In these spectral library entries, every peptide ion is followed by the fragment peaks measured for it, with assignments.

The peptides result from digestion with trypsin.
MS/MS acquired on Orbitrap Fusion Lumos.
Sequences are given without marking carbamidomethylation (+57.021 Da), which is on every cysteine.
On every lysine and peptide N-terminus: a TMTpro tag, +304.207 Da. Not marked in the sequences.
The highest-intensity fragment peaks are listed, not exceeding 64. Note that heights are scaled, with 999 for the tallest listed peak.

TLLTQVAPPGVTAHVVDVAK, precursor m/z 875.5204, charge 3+
110.071 | 117 <immonium H>
209.139 | 31 <int(HV-CO)>
226.815 | 102
226.831 | 67
233.179 | 52
237.134 | 46 <int(HV)>
252.134 | 59 <int(PPG)>
305.214 | 44 <cleaved tag>
310.150 | 40 <int(TAH)>
323.206 | 53
351.202 | 119 <int(PPGV)>
358.236 | 54
406.262 | 101 <b(1)>
422.758 | 95
431.762 | 32
434.239 | 83
451.229 | 32 <int(HVVD)>
451.319 | 210 <y(1)>
452.249 | 90 <int(PPGVT)>
481.297 | 65
495.294 | 36
505.276 | 71
519.345 | 120 <b(2)>
522.356 | 294 <y(2)>
523.286 | 93 <int(PPGVTA)>
536.326 | 85 <y(7)++>
621.424 | 204 <y(3)>
622.366 | 32 <y(9)++>
632.350 | 44
632.429 | 198 <b(3)>
660.345 | 86
715.465 | 51 <b(4)-H2O>
733.478 | 121 <b(4)>
736.453 | 239 <y(4)>
748.938 | 46 <y(12)++>
759.411 | 49
797.466 | 479 <y(13)++>
832.488 | 106
832.986 | 120 <y(14)++>
834.519 | 76
835.520 | 492 <y(5)>
846.485 | 186
862.519 | 400
896.019 | 101
933.590 | 45
934.588 | 231 <y(6)>
945.554 | 42
961.587 | 402
973.507 | 87
1003.064 | 95
1014.612 | 31 <b(7)-NH3>
1031.624 | 41
1032.624 | 999
1052.600 | 32
1071.646 | 110 <y(7)>
1142.684 | 56 <y(8)>
1232.709 | 107
1243.739 | 44 <y(9)>
1382.815 | 30
1399.818 | 31 <y(11)>
1432.788 | 75
1496.872 | 85 <y(12)>
1554.902 | 56
1593.925 | 155 <y(13)>
Assignment confidence: 0.90

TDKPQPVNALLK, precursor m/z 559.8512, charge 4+
169.133 | 74
226.118 | 66 <int(PQ)>
226.822 | 53
230.170 | 10
232.176 | 11
233.179 | 23
282.706 | 18 <y(2)++>
299.171 | 18 <int(NAL)>
305.214 | 42 <cleaved tag>
311.171 | 106 <int(PVN)>
350.885 | 16
382.208 | 62 <int(PVNA)>
388.287 | 40
393.572 | 19
425.923 | 21
450.270 | 19
451.320 | 454 <y(1)>
463.302 | 32
468.293 | 27 <b(3)-H2O++>
476.797 | 40
477.298 | 728 <b(3)++>
520.639 | 127
521.286 | 88 <b(2)>
564.403 | 414 <y(2)>
575.856 | 158
589.854 | 999 <b(5)++>
607.314 | 15
658.419 | 18 <int(KPQ)>
673.918 | 31
677.487 | 94 <y(3)>
687.914 | 94 <b(7)++>
730.940 | 16
744.936 | 132 <b(8)++>
748.523 | 37 <y(4)>
766.458 | 29
780.454 | 106 <b(9)++>
792.454 | 16
793.453 | 21
814.486 | 10
862.567 | 77 <y(5)>
953.591 | 14 <b(3)>
1017.565 | 32
1018.566 | 42
1022.584 | 14
1328.735 | 10
Assignment confidence: 0.99

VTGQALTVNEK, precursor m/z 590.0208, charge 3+
201.123 | 45 <int(TV)>
215.139 | 60 <int(LT)>
226.812 | 90
226.828 | 168
233.178 | 82
268.165 | 111
272.675 | 79
286.161 | 66
287.135 | 78 <int(TGQ)>
290.193 | 100
304.210 | 22
305.214 | 115 <cleaved tag>
315.166 | 26 <int(TVN)>
321.680 | 34
345.709 | 227
376.288 | 35 <a(1)>
381.227 | 285
387.226 | 26
388.287 | 79
404.283 | 364 <b(1)>
418.298 | 42
421.709 | 40
430.715 | 62
442.272 | 66
451.320 | 567 <y(1)>
479.289 | 94
488.293 | 145
505.291 | 83
505.332 | 246 <b(2)>
514.825 | 72
562.351 | 245 <b(3)>
566.346 | 48
579.379 | 102
580.362 | 337 <y(2)>
630.377 | 37
642.354 | 42
653.377 | 75
662.416 | 65 <a(4)>
677.375 | 128 <y(3)-NH3>
689.408 | 40
690.411 | 824 <b(4)>
694.405 | 638 <y(3)>
705.372 | 98
733.453 | 102 <a(5)>
744.422 | 40 <b(5)-NH3>
760.441 | 35
761.447 | 999 <b(5)>
776.450 | 63 <y(4)-NH3>
791.457 | 64
793.472 | 179 <y(4)>
794.490 | 64
804.449 | 32
846.539 | 32 <a(6)>
874.530 | 183 <b(6)>
877.499 | 55 <y(5)-NH3>
894.519 | 136 <y(5)>
955.473 | 28
957.568 | 208 <b(7)-H2O>
975.579 | 51 <b(7)>
1017.590 | 146
1022.608 | 103
1023.608 | 114
1084.514 | 22
1600.946 | 22
Assignment confidence: 0.99

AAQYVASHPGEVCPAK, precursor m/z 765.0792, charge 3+
110.071 | 399 <immonium H>
226.822 | 831
233.180 | 65
235.119 | 44 <int(HP)>
284.124 | 175 <int(PGE)>
288.177 | 51
305.215 | 115 <cleaved tag>
355.196 | 81
365.186 | 50
369.709 | 100
376.252 | 163 <b(1)>
383.193 | 119 <int(PGEV)>
390.223 | 63 <y(4)++>
419.243 | 175
444.153 | 50
447.288 | 162 <b(2)>
451.319 | 274 <y(1)>
460.274 | 53
522.356 | 69 <y(2)>
543.222 | 85 <int(PGEVC)>
552.808 | 85
557.801 | 114 <b(8)-H2O++>
566.804 | 70 <b(8)++>
575.346 | 307 <b(3)>
581.316 | 151 <y(8)++>
615.332 | 49 <b(9)++>
619.409 | 999 <y(3)>
620.311 | 43
641.339 | 69
643.840 | 110 <b(10)++>
649.844 | 61 <y(9)++>
674.366 | 80
694.366 | 94
708.365 | 237 <b(11)++>
708.865 | 253 <b(11)++ 13C>
738.410 | 389 <b(4)>
757.902 | 86 <b(12)++>
779.439 | 515 <y(4)>
824.417 | 48
837.478 | 339 <b(5)>
837.915 | 100 <b(13)++>
838.400 | 50
878.510 | 77 <y(5)>
879.512 | 85 <y(5) 13C>
908.517 | 307 <b(6)>
968.545 | 55
973.469 | 50
977.536 | 184 <b(7)-H2O>
995.543 | 397 <b(7)>
1058.539 | 63
1064.566 | 76 <y(7)>
1066.552 | 52
1067.042 | 165
1067.543 | 253
1069.559 | 88
1104.613 | 52 <a(8)>
1105.618 | 82
1114.591 | 119 <b(8)-H2O>
1132.605 | 106 <b(8)>
1156.104 | 55
1161.622 | 488 <y(8)>
1973.947 | 62
2338.130 | 50
2358.421 | 47
Assignment confidence: 0.99

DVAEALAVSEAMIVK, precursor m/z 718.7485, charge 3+
119.258 | 55
120.780 | 49
226.821 | 999
233.180 | 105
270.108 | 68 <int(SEA-H2O)>
288.117 | 93 <int(SEA)>
305.214 | 69 <cleaved tag>
360.197 | 146
378.512 | 60
395.716 | 490
426.810 | 58
451.319 | 458 <y(1)>
452.258 | 890
487.776 | 753
514.296 | 53
537.311 | 176
550.386 | 622 <y(2)>
571.822 | 139
627.013 | 55
663.470 | 250 <y(3)>
742.499 | 66
745.348 | 90
758.432 | 123
790.424 | 759 <b(5)>
793.393 | 53
794.509 | 117 <y(4)>
865.554 | 63 <y(5)>
871.519 | 78
903.508 | 281 <b(6)>
944.414 | 65
974.543 | 257 <b(7)>
1073.616 | 64 <b(8)>
1156.096 | 94
1183.638 | 79
1335.001 | 70
1383.068 | 59
1623.514 | 75
Assignment confidence: 0.99

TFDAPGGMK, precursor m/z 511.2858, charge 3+
120.081 | 60 <immonium F>
155.081 | 113 <int(PG)>
207.018 | 17
207.642 | 36
212.102 | 152 <int(PGG)>
221.640 | 24
226.813 | 110
226.829 | 167
232.176 | 26
233.180 | 62
263.102 | 24 <int(FD)>
267.145 | 41
305.215 | 85 <cleaved tag>
310.208 | 18
315.149 | 29
323.224 | 23
362.235 | 19
376.251 | 23
388.254 | 21
388.287 | 46
397.231 | 172 <y(5)++>
406.262 | 192 <b(1)>
450.315 | 32
451.319 | 529 <y(1)>
535.319 | 27 <b(2)-H2O>
553.330 | 113 <b(2)>
582.358 | 138 <y(2)>
633.319 | 24
639.381 | 245 <y(3)>
650.345 | 21 <b(3)-H2O>
667.352 | 40
668.356 | 999 <b(3)>
670.334 | 21
696.402 | 568 <y(4)>
711.398 | 72 <a(4)>
738.395 | 16
739.393 | 462 <b(4)>
745.252 | 21
750.801 | 16
793.455 | 101 <y(5)>
802.647 | 17
807.722 | 16
861.482 | 21
950.488 | 52 <b(7)>
1155.832 | 19
1465.986 | 20
Assignment confidence: 0.99